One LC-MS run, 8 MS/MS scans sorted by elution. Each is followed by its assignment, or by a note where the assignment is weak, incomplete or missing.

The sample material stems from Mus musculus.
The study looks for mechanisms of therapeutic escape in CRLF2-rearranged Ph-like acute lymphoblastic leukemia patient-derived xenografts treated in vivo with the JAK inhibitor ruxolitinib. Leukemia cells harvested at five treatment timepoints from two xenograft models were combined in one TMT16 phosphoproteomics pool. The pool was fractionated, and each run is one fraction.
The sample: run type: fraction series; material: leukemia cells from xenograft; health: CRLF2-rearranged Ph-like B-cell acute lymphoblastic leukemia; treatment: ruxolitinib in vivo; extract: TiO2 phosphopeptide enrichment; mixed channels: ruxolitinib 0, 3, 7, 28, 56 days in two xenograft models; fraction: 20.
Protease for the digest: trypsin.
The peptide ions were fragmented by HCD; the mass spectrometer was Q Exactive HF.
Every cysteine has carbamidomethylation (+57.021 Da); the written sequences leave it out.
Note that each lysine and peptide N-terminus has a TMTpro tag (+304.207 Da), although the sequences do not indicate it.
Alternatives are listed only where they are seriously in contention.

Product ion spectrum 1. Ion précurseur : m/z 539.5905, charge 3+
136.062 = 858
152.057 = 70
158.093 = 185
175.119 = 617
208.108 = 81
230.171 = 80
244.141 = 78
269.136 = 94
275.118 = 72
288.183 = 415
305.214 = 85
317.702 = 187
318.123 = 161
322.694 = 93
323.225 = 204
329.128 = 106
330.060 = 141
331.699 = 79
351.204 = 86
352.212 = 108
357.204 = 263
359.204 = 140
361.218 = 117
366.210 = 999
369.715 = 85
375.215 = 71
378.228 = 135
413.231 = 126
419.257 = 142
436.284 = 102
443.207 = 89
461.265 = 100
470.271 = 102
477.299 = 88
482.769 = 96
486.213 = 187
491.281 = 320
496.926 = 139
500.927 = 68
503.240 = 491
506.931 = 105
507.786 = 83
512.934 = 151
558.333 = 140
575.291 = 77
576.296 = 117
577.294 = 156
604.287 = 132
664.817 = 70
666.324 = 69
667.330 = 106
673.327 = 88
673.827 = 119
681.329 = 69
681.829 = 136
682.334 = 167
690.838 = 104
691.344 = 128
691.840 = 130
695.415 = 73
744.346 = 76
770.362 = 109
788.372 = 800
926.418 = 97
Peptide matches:
- GGRSS(ph)PSTPACR | very likely, 85%
- GGRS(ph)SPSTPACR | long shot, 10%
Bond coverage: 7 of 11
Peak identities (first sequence):
136.062 = 858 [?]
152.057 = 70 [?]
158.093 = 185 [y1-NH3]
175.119 = 617 [y1]
208.108 = 81 [?]
230.171 = 80 [?]
244.141 = 78 [internal RS]
269.136 = 94 [?]
275.118 = 72 [?]
288.183 = 415 [b3^2]
305.214 = 85 [tag ion]
317.702 = 187 [?]
318.123 = 161 [y2-NH3]
322.694 = 93 [b4-H2O^2]
323.225 = 204 [?]
329.128 = 106 [internal PAC]
330.060 = 141 [?]
331.699 = 79 [b4^2]
351.204 = 86 [?]
352.212 = 108 [?]
357.204 = 263 [?]
359.204 = 140 [?]
361.218 = 117 [?]
366.210 = 999 [b5-H3PO4^2]
369.715 = 85 [?]
375.215 = 71 [?]
378.228 = 135 [?]
413.231 = 126 [?]
419.257 = 142 [b2]
436.284 = 102 [?]
443.207 = 89 [?]
461.265 = 100 [?]
470.271 = 102 [?]
477.299 = 88 [?]
482.769 = 96 [?]
486.213 = 187 [y4-NH3]
491.281 = 320 [?]
496.926 = 139 [?]
500.927 = 68 [?]
503.240 = 491 [y4]
506.931 = 105 [p-H3PO4^3]
507.786 = 83 [?]
512.934 = 151 [?]
558.333 = 140 [b3-NH3]
575.291 = 77 [?]
576.296 = 117 [?]
577.294 = 156 [?]
604.287 = 132 [y5]
664.817 = 70 [?]
666.324 = 69 [?]
667.330 = 106 [?]
673.327 = 88 [?]
673.827 = 119 [?]
681.329 = 69 [?]
681.829 = 136 [?]
682.334 = 167 [?]
690.838 = 104 [?]
691.344 = 128 [?]
691.840 = 130 [?]
695.415 = 73 [?]
744.346 = 76 [?]
770.362 = 109 [y7-H2O]
788.372 = 800 [y7]
926.418 = 97 [?]

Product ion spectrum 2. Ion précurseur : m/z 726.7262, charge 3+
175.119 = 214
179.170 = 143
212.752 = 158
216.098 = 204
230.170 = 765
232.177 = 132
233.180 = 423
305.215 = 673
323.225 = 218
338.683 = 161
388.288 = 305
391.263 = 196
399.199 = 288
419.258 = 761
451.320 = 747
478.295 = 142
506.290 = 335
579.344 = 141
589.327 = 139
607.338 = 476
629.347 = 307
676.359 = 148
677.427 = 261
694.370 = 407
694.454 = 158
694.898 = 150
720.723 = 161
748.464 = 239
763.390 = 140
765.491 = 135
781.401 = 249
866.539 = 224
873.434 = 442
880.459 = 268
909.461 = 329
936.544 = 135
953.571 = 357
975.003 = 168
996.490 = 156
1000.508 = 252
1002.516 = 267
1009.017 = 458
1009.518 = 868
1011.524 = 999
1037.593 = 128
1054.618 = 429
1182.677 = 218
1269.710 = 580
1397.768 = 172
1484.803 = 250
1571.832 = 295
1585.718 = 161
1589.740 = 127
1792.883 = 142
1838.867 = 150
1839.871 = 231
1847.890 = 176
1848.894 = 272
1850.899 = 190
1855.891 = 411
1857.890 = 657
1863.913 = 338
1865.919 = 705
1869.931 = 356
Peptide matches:
- NSTSSQSQTSTASRK | near certain, 99%
Bond coverage: 13 of 14
Peak identities:
175.119 = 214 [?]
179.170 = 143 [?]
212.752 = 158 [?]
216.098 = 204 [internal SQ]
230.170 = 765 [?]
232.177 = 132 [?]
233.180 = 423 [?]
305.215 = 673 [tag ion]
323.225 = 218 [?]
338.683 = 161 [?]
388.288 = 305 [?]
391.263 = 196 [a1]
399.199 = 288 [?]
419.258 = 761 [b1]
451.320 = 747 [y1]
478.295 = 142 [a2]
506.290 = 335 [b2]
579.344 = 141 [a3]
589.327 = 139 [b3-H2O]
607.338 = 476 [b3]
629.347 = 307 [?]
676.359 = 148 [b4-H2O]
677.427 = 261 [y3-NH3]
694.370 = 407 [b4]
694.454 = 158 [y3]
694.898 = 150 [?]
720.723 = 161 [p-H2O^3]
748.464 = 239 [y4-NH3]
763.390 = 140 [b5-H2O]
765.491 = 135 [y4]
781.401 = 249 [b5]
866.539 = 224 [y5]
873.434 = 442 [?]
880.459 = 268 [y14^2]
909.461 = 329 [b6]
936.544 = 135 [y6-NH3]
953.571 = 357 [y6]
975.003 = 168 [?]
996.490 = 156 [b7]
1000.508 = 252 [?]
1002.516 = 267 [?]
1009.017 = 458 [?]
1009.518 = 868 [?]
1011.524 = 999 [?]
1037.593 = 128 [y7-NH3]
1054.618 = 429 [y7]
1182.677 = 218 [y8]
1269.710 = 580 [y9]
1397.768 = 172 [y10]
1484.803 = 250 [y11]
1571.832 = 295 [y12]
1585.718 = 161 [?]
1589.740 = 127 [?]
1792.883 = 142 [?]
1838.867 = 150 [?]
1839.871 = 231 [?]
1847.890 = 176 [?]
1848.894 = 272 [?]
1850.899 = 190 [?]
1855.891 = 411 [?]
1857.890 = 657 [?]
1863.913 = 338 [?]
1865.919 = 705 [?]
1869.931 = 356 [?]

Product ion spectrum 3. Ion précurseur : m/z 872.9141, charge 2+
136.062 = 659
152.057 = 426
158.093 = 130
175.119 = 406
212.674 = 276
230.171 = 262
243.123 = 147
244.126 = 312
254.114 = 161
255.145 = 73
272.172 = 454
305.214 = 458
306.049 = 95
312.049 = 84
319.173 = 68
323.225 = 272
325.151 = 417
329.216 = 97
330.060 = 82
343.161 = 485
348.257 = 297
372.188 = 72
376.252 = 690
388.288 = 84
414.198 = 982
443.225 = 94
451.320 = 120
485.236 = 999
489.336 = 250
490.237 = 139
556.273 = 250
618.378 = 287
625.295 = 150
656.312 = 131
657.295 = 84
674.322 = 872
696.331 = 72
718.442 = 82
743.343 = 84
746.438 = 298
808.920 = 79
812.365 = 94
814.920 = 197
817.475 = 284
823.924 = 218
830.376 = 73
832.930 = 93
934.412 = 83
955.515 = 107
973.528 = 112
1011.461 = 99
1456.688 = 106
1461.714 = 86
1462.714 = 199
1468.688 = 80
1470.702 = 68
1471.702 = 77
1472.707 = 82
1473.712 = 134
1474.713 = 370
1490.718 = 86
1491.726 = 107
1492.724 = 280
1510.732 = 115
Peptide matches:
- ALEQASS(ph)PSGNGSR | very likely, 90%
- ALEQAS(ph)SPSGNGSR | long shot, 5%
Bond coverage: 9 of 13
Peak identities (first sequence):
136.062 = 659 [?]
152.057 = 426 [?]
158.093 = 130 [y1-NH3]
175.119 = 406 [y1]
212.674 = 276 [?]
230.171 = 262 [?]
243.123 = 147 [?]
244.126 = 312 [?]
254.114 = 161 [?]
255.145 = 73 [?]
272.172 = 454 [?]
305.214 = 458 [tag ion]
306.049 = 95 [?]
312.049 = 84 [?]
319.173 = 68 [y3]
323.225 = 272 [?]
325.151 = 417 [?]
329.216 = 97 [?]
330.060 = 82 [?]
343.161 = 485 [?]
348.257 = 297 [a1]
372.188 = 72 [?]
376.252 = 690 [b1]
388.288 = 84 [?]
414.198 = 982 [?]
443.225 = 94 [?]
451.320 = 120 [?]
485.236 = 999 [?]
489.336 = 250 [b2]
490.237 = 139 [y5]
556.273 = 250 [?]
618.378 = 287 [b3]
625.295 = 150 [?]
656.312 = 131 [y7-H2O]
657.295 = 84 [y7-NH3]
674.322 = 872 [y7]
696.331 = 72 [?]
718.442 = 82 [a4]
743.343 = 84 [y8-H3PO4]
746.438 = 298 [b4]
808.920 = 79 [?]
812.365 = 94 [?]
814.920 = 197 [?]
817.475 = 284 [b5]
823.924 = 218 [p-H3PO4^2]
830.376 = 73 [y9-H3PO4]
832.930 = 93 [?]
934.412 = 83 [?]
955.515 = 107 [?]
973.528 = 112 [b7-H3PO4]
1011.461 = 99 [?]
1456.688 = 106 [?]
1461.714 = 86 [?]
1462.714 = 199 [?]
1468.688 = 80 [?]
1470.702 = 68 [?]
1471.702 = 77 [?]
1472.707 = 82 [?]
1473.712 = 134 [?]
1474.713 = 370 [?]
1490.718 = 86 [?]
1491.726 = 107 [?]
1492.724 = 280 [?]
1510.732 = 115 [?]

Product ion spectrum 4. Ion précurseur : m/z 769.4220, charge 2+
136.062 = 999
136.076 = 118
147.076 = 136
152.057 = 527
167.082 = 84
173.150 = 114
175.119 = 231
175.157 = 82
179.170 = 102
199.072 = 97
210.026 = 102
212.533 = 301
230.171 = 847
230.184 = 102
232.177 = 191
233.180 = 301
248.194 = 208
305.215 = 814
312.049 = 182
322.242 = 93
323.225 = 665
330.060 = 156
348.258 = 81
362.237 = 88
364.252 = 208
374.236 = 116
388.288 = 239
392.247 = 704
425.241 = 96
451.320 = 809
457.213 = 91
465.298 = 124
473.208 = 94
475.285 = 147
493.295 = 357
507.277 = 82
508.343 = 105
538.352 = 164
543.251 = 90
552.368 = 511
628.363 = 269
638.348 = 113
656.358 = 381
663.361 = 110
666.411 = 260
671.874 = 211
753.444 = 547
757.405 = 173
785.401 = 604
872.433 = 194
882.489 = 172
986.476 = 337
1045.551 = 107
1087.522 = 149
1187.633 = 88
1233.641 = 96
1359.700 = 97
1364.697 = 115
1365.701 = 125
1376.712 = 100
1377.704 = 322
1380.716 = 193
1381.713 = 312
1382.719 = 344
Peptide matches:
- STYESNTK | near certain, 99%
Bond coverage: 7 of 7
Peak identities:
136.062 = 999 [?]
136.076 = 118 [Y immonium]
147.076 = 136 [?]
152.057 = 527 [?]
167.082 = 84 [?]
173.150 = 114 [?]
175.119 = 231 [?]
175.157 = 82 [?]
179.170 = 102 [?]
199.072 = 97 [?]
210.026 = 102 [?]
212.533 = 301 [?]
230.171 = 847 [?]
230.184 = 102 [?]
232.177 = 191 [?]
233.180 = 301 [?]
248.194 = 208 [?]
305.215 = 814 [tag ion]
312.049 = 182 [?]
322.242 = 93 [?]
323.225 = 665 [?]
330.060 = 156 [?]
348.258 = 81 [?]
362.237 = 88 [?]
364.252 = 208 [a1]
374.236 = 116 [?]
388.288 = 239 [?]
392.247 = 704 [b1]
425.241 = 96 [?]
451.320 = 809 [y1]
457.213 = 91 [?]
465.298 = 124 [a2]
473.208 = 94 [?]
475.285 = 147 [b2-H2O]
493.295 = 357 [b2]
507.277 = 82 [?]
508.343 = 105 [?]
538.352 = 164 [?]
543.251 = 90 [?]
552.368 = 511 [y2]
628.363 = 269 [a3]
638.348 = 113 [b3-H2O]
656.358 = 381 [b3]
663.361 = 110 [?]
666.411 = 260 [y3]
671.874 = 211 [?]
753.444 = 547 [y4]
757.405 = 173 [a4]
785.401 = 604 [b4]
872.433 = 194 [b5]
882.489 = 172 [y5]
986.476 = 337 [b6]
1045.551 = 107 [y6]
1087.522 = 149 [b7]
1187.633 = 88 [?]
1233.641 = 96 [?]
1359.700 = 97 [?]
1364.697 = 115 [?]
1365.701 = 125 [?]
1376.712 = 100 [?]
1377.704 = 322 [?]
1380.716 = 193 [?]
1381.713 = 312 [?]
1382.719 = 344 [?]

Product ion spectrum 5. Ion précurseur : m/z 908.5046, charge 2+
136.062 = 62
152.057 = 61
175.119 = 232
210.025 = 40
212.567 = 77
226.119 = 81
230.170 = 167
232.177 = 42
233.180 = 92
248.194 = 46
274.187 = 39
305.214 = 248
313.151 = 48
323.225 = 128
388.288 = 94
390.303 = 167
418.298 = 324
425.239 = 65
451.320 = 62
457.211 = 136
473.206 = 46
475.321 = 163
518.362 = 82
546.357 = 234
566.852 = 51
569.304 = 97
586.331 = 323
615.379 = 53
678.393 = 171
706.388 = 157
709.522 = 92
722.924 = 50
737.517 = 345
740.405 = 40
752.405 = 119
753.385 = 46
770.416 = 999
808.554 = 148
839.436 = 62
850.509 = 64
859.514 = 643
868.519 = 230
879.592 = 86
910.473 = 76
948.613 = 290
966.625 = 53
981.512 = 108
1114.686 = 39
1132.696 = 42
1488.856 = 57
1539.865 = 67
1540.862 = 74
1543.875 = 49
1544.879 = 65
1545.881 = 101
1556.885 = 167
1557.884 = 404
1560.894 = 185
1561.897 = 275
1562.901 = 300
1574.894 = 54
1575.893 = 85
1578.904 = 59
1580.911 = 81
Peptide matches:
- KAAS(ph)PSPQSVR | very likely, 85%
- KAASPS(ph)PQSVR | long shot, 10%
Bond coverage: 7 of 10
Peak identities (first sequence):
136.062 = 62 [?]
152.057 = 61 [?]
175.119 = 232 [y1]
210.025 = 40 [?]
212.567 = 77 [?]
226.119 = 81 [internal PQ]
230.170 = 167 [?]
232.177 = 42 [?]
233.180 = 92 [?]
248.194 = 46 [?]
274.187 = 39 [y2]
305.214 = 248 [tag ion]
313.151 = 48 [internal SPQ]
323.225 = 128 [?]
388.288 = 94 [?]
390.303 = 167 [?]
418.298 = 324 [?]
425.239 = 65 [?]
451.320 = 62 [?]
457.211 = 136 [?]
473.206 = 46 [?]
475.321 = 163 [?]
518.362 = 82 [?]
546.357 = 234 [?]
566.852 = 51 [b6-H3PO4^2]
569.304 = 97 [y5-NH3]
586.331 = 323 [y5]
615.379 = 53 [b7-H3PO4^2]
678.393 = 171 [?]
706.388 = 157 [?]
709.522 = 92 [a1]
722.924 = 50 [b9-H3PO4^2]
737.517 = 345 [b1]
740.405 = 40 [?]
752.405 = 119 [y7-H2O]
753.385 = 46 [y7-NH3]
770.416 = 999 [y7]
808.554 = 148 [b2]
839.436 = 62 [y8-H3PO4]
850.509 = 64 [?]
859.514 = 643 [p-H3PO4^2]
868.519 = 230 [?]
879.592 = 86 [b3]
910.473 = 76 [y9-H3PO4]
948.613 = 290 [b4-H3PO4]
966.625 = 53 [?]
981.512 = 108 [y10-H3PO4]
1114.686 = 39 [?]
1132.696 = 42 [b6-H3PO4]
1488.856 = 57 [?]
1539.865 = 67 [?]
1540.862 = 74 [?]
1543.875 = 49 [?]
1544.879 = 65 [?]
1545.881 = 101 [?]
1556.885 = 167 [?]
1557.884 = 404 [?]
1560.894 = 185 [?]
1561.897 = 275 [?]
1562.901 = 300 [?]
1574.894 = 54 [?]
1575.893 = 85 [?]
1578.904 = 59 [?]
1580.911 = 81 [?]

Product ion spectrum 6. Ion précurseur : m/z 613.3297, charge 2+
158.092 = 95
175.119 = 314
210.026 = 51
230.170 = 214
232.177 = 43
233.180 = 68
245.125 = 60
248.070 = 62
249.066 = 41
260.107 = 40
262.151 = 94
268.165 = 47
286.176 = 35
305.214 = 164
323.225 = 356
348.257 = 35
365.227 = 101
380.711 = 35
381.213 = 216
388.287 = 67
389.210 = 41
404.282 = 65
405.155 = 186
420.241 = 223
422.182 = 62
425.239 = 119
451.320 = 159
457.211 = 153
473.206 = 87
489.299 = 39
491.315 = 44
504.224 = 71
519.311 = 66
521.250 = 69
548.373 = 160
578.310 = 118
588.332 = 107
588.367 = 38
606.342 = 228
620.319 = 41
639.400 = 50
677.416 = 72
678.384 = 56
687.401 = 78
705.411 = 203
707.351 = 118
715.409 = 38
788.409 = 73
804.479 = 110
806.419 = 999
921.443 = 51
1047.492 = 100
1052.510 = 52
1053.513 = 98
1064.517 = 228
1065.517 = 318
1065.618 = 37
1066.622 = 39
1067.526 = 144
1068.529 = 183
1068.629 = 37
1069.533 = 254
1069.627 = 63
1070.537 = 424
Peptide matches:
- DVSVVCSR | near certain, 99%
Bond coverage: 7 of 7
Peak identities:
158.092 = 95 [y1-NH3]
175.119 = 314 [y1]
210.026 = 51 [?]
230.170 = 214 [?]
232.177 = 43 [?]
233.180 = 68 [?]
245.125 = 60 [y2-NH3]
248.070 = 62 [internal CS]
249.066 = 41 [?]
260.107 = 40 [internal VC]
262.151 = 94 [y2]
268.165 = 47 [internal VSV-H2O]
286.176 = 35 [internal VSV]
305.214 = 164 [tag ion]
323.225 = 356 [?]
348.257 = 35 [?]
365.227 = 101 [?]
380.711 = 35 [?]
381.213 = 216 [?]
388.287 = 67 [?]
389.210 = 41 [?]
404.282 = 65 [?]
405.155 = 186 [y3-NH3]
420.241 = 223 [b1]
422.182 = 62 [y3]
425.239 = 119 [?]
451.320 = 159 [?]
457.211 = 153 [?]
473.206 = 87 [?]
489.299 = 39 [?]
491.315 = 44 [a2]
504.224 = 71 [y4-NH3]
519.311 = 66 [b2]
521.250 = 69 [y4]
548.373 = 160 [?]
578.310 = 118 [?]
588.332 = 107 [b3-H2O]
588.367 = 38 [?]
606.342 = 228 [b3]
620.319 = 41 [y5]
639.400 = 50 [?]
677.416 = 72 [a4]
678.384 = 56 [?]
687.401 = 78 [b4-H2O]
705.411 = 203 [b4]
707.351 = 118 [y6]
715.409 = 38 [?]
788.409 = 73 [y7-H2O]
804.479 = 110 [b5]
806.419 = 999 [y7]
921.443 = 51 [?]
1047.492 = 100 [?]
1052.510 = 52 [?]
1053.513 = 98 [?]
1064.517 = 228 [?]
1065.517 = 318 [?]
1065.618 = 37 [?]
1066.622 = 39 [?]
1067.526 = 144 [?]
1068.529 = 183 [?]
1068.629 = 37 [?]
1069.533 = 254 [?]
1069.627 = 63 [?]
1070.537 = 424 [?]

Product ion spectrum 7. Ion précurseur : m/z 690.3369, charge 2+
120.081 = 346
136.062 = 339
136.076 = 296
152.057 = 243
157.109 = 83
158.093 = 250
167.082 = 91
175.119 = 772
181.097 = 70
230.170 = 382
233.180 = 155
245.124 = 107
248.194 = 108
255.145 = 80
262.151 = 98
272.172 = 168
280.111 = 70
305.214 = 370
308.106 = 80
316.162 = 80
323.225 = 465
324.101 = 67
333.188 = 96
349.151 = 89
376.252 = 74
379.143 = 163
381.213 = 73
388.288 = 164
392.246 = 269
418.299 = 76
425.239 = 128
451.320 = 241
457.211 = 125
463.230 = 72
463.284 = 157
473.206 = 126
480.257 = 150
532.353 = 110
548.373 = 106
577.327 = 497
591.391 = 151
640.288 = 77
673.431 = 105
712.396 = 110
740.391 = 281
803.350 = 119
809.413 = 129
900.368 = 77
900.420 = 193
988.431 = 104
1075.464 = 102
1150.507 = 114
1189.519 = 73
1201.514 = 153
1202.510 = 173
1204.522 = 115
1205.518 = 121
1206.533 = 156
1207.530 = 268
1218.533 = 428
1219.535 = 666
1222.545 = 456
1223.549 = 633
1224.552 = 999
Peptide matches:
- SANYCFASR | near certain, 99%
Bond coverage: 8 of 8
Peak identities:
120.081 = 346 [F immonium]
136.062 = 339 [?]
136.076 = 296 [Y immonium]
152.057 = 243 [?]
157.109 = 83 [y1-H2O]
158.093 = 250 [y1-NH3]
167.082 = 91 [?]
175.119 = 772 [y1]
181.097 = 70 [?]
230.170 = 382 [?]
233.180 = 155 [?]
245.124 = 107 [y2-NH3]
248.194 = 108 [?]
255.145 = 80 [?]
262.151 = 98 [y2]
272.172 = 168 [?]
280.111 = 70 [?]
305.214 = 370 [tag ion]
308.106 = 80 [?]
316.162 = 80 [y3-NH3]
323.225 = 465 [?]
324.101 = 67 [?]
333.188 = 96 [y3]
349.151 = 89 [internal ANY]
376.252 = 74 [?]
379.143 = 163 [internal CFA]
381.213 = 73 [?]
388.288 = 164 [?]
392.246 = 269 [b1]
418.299 = 76 [?]
425.239 = 128 [?]
451.320 = 241 [?]
457.211 = 125 [?]
463.230 = 72 [y4-NH3]
463.284 = 157 [b2]
473.206 = 126 [?]
480.257 = 150 [y4]
532.353 = 110 [?]
548.373 = 106 [?]
577.327 = 497 [b3]
591.391 = 151 [?]
640.288 = 77 [y5]
673.431 = 105 [?]
712.396 = 110 [a4]
740.391 = 281 [b4]
803.350 = 119 [y6]
809.413 = 129 [?]
900.368 = 77 [y7-NH3]
900.420 = 193 [b5]
988.431 = 104 [y8]
1075.464 = 102 [?]
1150.507 = 114 [?]
1189.519 = 73 [?]
1201.514 = 153 [?]
1202.510 = 173 [?]
1204.522 = 115 [?]
1205.518 = 121 [?]
1206.533 = 156 [?]
1207.530 = 268 [?]
1218.533 = 428 [?]
1219.535 = 666 [?]
1222.545 = 456 [?]
1223.549 = 633 [?]
1224.552 = 999 [?]

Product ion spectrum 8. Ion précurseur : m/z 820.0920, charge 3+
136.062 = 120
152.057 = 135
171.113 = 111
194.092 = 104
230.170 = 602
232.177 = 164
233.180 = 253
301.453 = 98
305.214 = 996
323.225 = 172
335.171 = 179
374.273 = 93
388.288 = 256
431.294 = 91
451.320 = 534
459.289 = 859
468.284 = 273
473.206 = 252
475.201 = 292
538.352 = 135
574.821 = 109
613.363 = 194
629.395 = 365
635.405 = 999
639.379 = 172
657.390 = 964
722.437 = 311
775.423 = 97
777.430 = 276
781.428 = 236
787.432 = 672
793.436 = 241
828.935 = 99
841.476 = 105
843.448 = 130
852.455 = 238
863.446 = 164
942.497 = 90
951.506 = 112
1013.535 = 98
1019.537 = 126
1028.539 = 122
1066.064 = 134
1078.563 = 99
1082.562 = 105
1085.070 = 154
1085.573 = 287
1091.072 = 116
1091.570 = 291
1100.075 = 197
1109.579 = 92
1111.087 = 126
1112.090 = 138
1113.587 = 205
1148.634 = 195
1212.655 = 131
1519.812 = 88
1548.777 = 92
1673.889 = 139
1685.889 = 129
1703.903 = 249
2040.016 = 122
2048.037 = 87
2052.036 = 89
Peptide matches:
- PGPTPSGTNVGSSGRS(ph)PSK | toss-up, 55%
- PGPTPSGTNVGSS(ph)GRSPSK | long shot, 25%
- PGPTPSGTNVGS(ph)SGRSPSK | long shot, 15%
Peak identities (first sequence):
136.062 = 120 [?]
152.057 = 135 [?]
171.113 = 111 [?]
194.092 = 104 [?]
230.170 = 602 [?]
232.177 = 164 [?]
233.180 = 253 [?]
301.453 = 98 [?]
305.214 = 996 [tag ion]
323.225 = 172 [?]
335.171 = 179 [?]
374.273 = 93 [a1]
388.288 = 256 [?]
431.294 = 91 [a2]
451.320 = 534 [y1]
459.289 = 859 [b2]
468.284 = 273 [?]
473.206 = 252 [?]
475.201 = 292 [?]
538.352 = 135 [y2]
574.821 = 109 [y9-H3PO4^2]
613.363 = 194 [?]
629.395 = 365 [a4]
635.405 = 999 [y3]
639.379 = 172 [b4-H2O]
657.390 = 964 [b4]
722.437 = 311 [?]
775.423 = 97 [?]
777.430 = 276 [?]
781.428 = 236 [?]
787.432 = 672 [p-H3PO4^3]
793.436 = 241 [?]
828.935 = 99 [b15^2]
841.476 = 105 [b6]
843.448 = 130 [?]
852.455 = 238 [y15-H3PO4^2]
863.446 = 164 [b16-H3PO4^2]
942.497 = 90 [?]
951.506 = 112 [y17-H3PO4^2]
1013.535 = 98 [?]
1019.537 = 126 [?]
1028.539 = 122 [?]
1066.064 = 134 [?]
1078.563 = 99 [?]
1082.562 = 105 [?]
1085.070 = 154 [?]
1085.573 = 287 [?]
1091.072 = 116 [?]
1091.570 = 291 [?]
1100.075 = 197 [?]
1109.579 = 92 [?]
1111.087 = 126 [?]
1112.090 = 138 [?]
1113.587 = 205 [b9]
1148.634 = 195 [y9-H3PO4]
1212.655 = 131 [b10]
1519.812 = 88 [y13-H3PO4]
1548.777 = 92 [?]
1673.889 = 139 [?]
1685.889 = 129 [?]
1703.903 = 249 [y15-H3PO4]
2040.016 = 122 [?]
2048.037 = 87 [?]
2052.036 = 89 [?]